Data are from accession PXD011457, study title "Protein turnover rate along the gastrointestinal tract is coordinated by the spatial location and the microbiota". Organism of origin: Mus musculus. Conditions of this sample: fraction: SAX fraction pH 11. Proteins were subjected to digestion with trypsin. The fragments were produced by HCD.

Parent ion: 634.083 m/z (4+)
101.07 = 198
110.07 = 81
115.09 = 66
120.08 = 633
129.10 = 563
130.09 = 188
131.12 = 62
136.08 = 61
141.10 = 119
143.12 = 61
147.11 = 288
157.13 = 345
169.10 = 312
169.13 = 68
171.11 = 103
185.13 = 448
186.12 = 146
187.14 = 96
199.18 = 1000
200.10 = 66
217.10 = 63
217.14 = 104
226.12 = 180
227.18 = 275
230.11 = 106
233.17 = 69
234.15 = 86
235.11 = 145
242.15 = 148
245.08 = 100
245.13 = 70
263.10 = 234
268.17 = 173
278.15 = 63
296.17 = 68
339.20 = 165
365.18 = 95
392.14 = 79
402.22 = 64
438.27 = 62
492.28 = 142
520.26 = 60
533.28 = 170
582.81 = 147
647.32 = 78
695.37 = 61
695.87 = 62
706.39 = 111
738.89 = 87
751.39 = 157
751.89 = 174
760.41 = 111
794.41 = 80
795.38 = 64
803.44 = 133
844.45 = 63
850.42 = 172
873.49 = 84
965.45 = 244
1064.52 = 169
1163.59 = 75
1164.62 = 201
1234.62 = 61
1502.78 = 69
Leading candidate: LLFDETQGKPAVAVVDNGRGMTSK
Probability: 0.90
Mods: none
Formula: C109H181N31O36S
Calculated monoisotopic mass: 2532.3006 Da
Share of listed intensity explained: 49%
Backbone bonds with an ion: 9 of 23
Protein: Structural maintenance of chromosomes flexible hinge domain-containing protein 1 (Smchd1, Q6P5D8)
Protein's organism: Mus musculus
Fragment matches:
199.18 a2
120.08 imm(F)
129.10 y1-H2O
147.11 y1
227.18 b2
965.45 y9
101.07 imm(Q)
130.09 y1-NH3
751.89 y15++ M+1
268.17 internal PAV
850.42 y8
1064.52 y10
339.20 internal PAVA
751.39 y15++
242.15 internal AVA
234.15 y2
392.14 internal FDE
1163.59 y11
438.27 internal PAVAV
1234.62 y12
Probably co-isolated: IALQSPQPGHIINPASMK, charge 3, m/z 634.68; its peaks: b2 185.13, y2 278.15, y3 365.18, y5 533.28, y6 647.32, y7 760.41, y8 873.49, y11 1164.62